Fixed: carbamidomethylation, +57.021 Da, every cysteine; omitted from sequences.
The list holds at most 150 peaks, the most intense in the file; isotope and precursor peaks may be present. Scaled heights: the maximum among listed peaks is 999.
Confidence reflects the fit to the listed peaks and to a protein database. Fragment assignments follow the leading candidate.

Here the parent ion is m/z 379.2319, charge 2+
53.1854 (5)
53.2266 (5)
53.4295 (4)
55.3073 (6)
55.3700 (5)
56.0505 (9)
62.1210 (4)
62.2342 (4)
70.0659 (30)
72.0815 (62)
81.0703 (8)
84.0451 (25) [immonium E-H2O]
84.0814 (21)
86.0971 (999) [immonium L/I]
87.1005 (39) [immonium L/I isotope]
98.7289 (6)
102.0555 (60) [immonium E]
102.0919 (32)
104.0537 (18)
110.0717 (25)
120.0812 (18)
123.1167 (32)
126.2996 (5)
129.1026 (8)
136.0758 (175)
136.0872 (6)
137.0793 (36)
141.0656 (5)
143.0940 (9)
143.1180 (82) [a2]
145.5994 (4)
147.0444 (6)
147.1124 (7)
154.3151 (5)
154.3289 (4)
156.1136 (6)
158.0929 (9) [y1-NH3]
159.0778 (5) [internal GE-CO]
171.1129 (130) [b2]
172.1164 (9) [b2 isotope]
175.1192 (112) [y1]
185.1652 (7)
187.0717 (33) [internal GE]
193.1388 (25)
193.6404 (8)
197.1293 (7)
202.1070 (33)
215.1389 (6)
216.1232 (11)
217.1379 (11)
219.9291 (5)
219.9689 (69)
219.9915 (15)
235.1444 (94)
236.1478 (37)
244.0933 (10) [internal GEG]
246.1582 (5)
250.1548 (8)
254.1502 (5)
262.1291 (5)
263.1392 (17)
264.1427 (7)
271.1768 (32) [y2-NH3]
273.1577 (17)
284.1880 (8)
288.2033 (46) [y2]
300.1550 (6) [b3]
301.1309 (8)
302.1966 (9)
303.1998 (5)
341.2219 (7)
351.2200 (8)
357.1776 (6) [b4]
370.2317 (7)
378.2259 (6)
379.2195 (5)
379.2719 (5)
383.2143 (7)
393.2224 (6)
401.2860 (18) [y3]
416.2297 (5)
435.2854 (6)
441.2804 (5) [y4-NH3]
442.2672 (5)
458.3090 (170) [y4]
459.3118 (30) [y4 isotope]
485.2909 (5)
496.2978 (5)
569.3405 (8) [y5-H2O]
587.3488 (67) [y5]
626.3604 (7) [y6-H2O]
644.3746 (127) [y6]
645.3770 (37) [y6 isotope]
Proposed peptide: LGEGILR
Probability correct: 99%
Chemical formula: C33H60N10O10
Monoisotopic mass: 756.4494 Da
Precursor error: -0.2 ppm
Matched intensity: 66%
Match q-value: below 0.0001
Protein match: Terribly reduced optic lobes, isoform BD (trol, A0ACD4DAU3)
Location: 4135-4141
Protein's organism: Drosophila melanogaster
Order not shown by the fragments: none

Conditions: Organism of origin: Drosophila melanogaster. Conditions of this sample: material: flight muscle. The proteins underwent trypsin digestion. Setup: Q Exactive HF, HCD.